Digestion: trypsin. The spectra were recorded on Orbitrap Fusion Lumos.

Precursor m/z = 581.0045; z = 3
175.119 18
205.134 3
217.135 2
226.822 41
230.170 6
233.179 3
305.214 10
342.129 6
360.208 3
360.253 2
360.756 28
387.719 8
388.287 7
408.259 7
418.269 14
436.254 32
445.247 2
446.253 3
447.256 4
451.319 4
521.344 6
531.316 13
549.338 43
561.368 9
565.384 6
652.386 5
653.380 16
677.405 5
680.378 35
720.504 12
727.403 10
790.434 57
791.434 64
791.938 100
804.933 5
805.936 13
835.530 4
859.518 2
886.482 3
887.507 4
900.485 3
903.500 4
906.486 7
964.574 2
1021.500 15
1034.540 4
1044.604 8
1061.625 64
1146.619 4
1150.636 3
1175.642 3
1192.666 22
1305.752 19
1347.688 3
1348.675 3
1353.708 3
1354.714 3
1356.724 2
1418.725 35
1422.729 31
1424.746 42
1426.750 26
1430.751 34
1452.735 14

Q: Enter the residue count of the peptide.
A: Residue count: 9.

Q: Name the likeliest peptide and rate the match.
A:
1. [TMTpro]-MLMPEDK[TMTpro]IR, almost certain

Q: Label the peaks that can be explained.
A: y1 = 175.119; tag ion = 305.214; PED internal = 342.129; y3(2+) = 360.756; a1 = 408.259; y4(2+) = 418.269; b1 = 436.254; a2 = 521.344; y6(2+) = 531.316; b2 = 549.338; a3 = 652.386; y8(2+) = 653.380; b3 = 680.378; y3 = 720.504; b7(2+) = 727.403; y4 = 835.530; y5 = 964.574; b6 = 1021.500; y6-NH3 = 1044.604; y6 = 1061.625; y7-NH3 = 1175.642; y7 = 1192.666; y8 = 1305.752

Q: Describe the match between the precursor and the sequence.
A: We calculate m/z 581.0047, so the error is -0.4 ppm.

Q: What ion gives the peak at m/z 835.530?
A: At m/z 835.530 the ion is y4, which denotes the last 4 residues (DKIR), charge 1+.

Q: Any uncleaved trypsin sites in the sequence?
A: Yes, 1; the enzyme did not cut after K7.